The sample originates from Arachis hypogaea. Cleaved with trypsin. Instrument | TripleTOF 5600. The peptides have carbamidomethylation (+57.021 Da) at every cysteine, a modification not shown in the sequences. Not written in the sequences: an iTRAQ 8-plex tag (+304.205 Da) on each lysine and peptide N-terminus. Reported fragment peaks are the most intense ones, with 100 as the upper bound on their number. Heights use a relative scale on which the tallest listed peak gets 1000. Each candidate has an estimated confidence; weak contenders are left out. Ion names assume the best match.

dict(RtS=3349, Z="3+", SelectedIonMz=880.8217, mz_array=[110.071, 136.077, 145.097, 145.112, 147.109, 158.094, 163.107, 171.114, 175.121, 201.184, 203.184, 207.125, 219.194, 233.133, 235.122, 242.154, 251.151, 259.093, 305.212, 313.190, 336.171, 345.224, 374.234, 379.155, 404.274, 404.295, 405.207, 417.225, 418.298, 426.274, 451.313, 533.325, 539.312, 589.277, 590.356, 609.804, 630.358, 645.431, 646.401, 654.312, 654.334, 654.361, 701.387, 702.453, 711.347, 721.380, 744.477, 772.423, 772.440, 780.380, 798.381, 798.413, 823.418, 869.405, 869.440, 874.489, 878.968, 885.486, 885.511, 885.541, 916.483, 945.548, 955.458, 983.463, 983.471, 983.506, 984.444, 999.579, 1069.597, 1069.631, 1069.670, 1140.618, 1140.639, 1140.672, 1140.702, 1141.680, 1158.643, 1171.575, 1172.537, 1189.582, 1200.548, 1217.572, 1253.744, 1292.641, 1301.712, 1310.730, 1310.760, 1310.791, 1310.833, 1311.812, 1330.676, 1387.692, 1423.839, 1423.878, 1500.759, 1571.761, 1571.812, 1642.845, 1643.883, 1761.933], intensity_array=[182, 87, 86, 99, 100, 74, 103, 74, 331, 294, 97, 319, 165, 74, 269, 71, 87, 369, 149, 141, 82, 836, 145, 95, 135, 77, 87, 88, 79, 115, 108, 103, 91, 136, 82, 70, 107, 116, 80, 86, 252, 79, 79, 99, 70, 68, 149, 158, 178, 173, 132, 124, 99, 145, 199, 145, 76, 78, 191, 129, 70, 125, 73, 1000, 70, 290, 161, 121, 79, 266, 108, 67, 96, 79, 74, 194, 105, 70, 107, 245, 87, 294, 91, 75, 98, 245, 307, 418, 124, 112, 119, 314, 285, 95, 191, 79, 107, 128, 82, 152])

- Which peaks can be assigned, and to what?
  y1 +R	175.12
y3 +GL	345.22
y6 +GID	630.36
y7 +A	701.39
y8 +A	772.42
y9 +I	885.51
y11 +AI	1069.63
y12 +A	1140.67
y13 +L	1253.74
y14 +G	1310.79
y15 +L	1423.88
b2 +SF	539.31
b3 +D	654.33
b5 +GS	798.38
b6 +A	869.44
b7 +N	983.47
b9 +PH	1217.57
b10 +L	1330.68
b11 +G	1387.69
b12 +L	1500.76
b13 +A	1571.81
b14 +A	1642.85
y1-17	158.09
y16-17^2	772.44
b5-18	780.38
b9-17	1200.55
a9	1189.58
H immonium	110.07
intact tag	305.21

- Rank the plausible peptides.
  SFDGSANPHLGLAAIIAAGIDGLR
ID confidence: secure, 99%

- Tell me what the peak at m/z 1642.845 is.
  For m/z 1642.845, the assignment is b14: the first 14 residues (SFDGSANPHLGLAA), charge 1+.

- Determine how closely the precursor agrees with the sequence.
  By calculation the m/z is 880.8185, which means an error of +3.6 ppm.